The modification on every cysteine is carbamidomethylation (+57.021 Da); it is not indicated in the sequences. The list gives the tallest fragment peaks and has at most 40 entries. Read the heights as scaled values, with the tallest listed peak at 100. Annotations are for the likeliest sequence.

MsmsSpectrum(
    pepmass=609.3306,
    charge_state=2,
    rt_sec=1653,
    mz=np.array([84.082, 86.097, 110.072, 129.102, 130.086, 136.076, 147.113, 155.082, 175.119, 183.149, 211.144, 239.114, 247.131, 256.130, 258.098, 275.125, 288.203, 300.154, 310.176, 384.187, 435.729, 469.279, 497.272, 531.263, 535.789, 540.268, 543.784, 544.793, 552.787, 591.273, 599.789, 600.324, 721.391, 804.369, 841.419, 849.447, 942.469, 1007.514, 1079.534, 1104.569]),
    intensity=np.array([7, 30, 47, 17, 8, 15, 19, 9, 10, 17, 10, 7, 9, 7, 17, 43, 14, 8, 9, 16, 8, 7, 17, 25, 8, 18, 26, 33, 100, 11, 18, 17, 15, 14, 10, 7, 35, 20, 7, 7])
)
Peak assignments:
ion	m/z
imm K-NH3	84.08
imm L/I	86.10
y_1-H2O	129.10
y_1-NH3	130.09
imm Y	136.08
y_1	147.11
int. PG	155.08
a_2	183.15
b_2	211.14
int. PGT	256.13
y_2	310.18
int. PGTQ	384.19
a_5	469.28
b_5	497.27
y_10-H2O^2	543.78
y_10^2	552.79
y_5-NH3	591.27
precursor-H2O^2	600.32
y_6	721.39
y_7	849.45
y_9	1007.51
y_10	1104.57
ID: LPGTQIPSNYK (high, 99%)
Molecular formula: C55H88N14O17
Share of listed intensity explained: 54%
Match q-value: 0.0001

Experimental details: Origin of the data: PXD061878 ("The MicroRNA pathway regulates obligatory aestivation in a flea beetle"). The sample was prepared from Psylliodes chrysocephalus. Cleavage enzyme: trypsin. Tandem mass spectra were obtained on Q Exactive by means of HCD fragmentation.